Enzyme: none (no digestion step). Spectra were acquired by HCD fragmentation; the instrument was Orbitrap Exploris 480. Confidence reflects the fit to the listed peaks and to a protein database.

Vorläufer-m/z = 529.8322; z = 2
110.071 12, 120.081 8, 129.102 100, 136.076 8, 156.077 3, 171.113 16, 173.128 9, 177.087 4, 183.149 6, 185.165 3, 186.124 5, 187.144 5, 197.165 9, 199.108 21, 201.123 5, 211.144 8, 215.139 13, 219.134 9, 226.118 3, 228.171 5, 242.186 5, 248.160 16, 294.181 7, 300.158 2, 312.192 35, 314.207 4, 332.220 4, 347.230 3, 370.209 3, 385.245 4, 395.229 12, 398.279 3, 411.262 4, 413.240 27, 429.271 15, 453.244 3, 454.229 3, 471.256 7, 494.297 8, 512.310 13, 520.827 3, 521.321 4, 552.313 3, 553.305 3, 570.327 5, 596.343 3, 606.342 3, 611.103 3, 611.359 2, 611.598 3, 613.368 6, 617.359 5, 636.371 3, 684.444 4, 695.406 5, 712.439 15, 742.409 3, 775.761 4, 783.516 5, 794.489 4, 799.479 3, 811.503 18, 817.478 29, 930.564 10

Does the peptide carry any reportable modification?
None.

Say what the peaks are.
  242.186 b2+
  248.160 y2+
  312.192 b3-NH3+
  314.207 internal ISI
  347.230 y3+
  370.209 internal GNVV
  429.271 y4-NH3+
  520.827 p-H2O++
  521.321 p-NH3++
  596.343 b6-NH3+
  613.368 b6+
  617.359 y6+
  684.444 a7+
  695.406 b7-NH3+
  712.439 b7+
  794.489 b8-NH3+
  799.479 y8-H2O+
  811.503 b8+
  817.478 y8+
  930.564 y9+

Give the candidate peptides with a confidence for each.
KISIGNVVKT
Reliability: very strong

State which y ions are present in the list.
y2, y3, y6, y8 and y9.

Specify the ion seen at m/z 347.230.
The peak at m/z 347.230 is y3+: the last 3 residues (VKT), charge 1+.

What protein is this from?
Talin-1 (TLN1, Q9Y490, Homo sapiens), residues 7 to 16.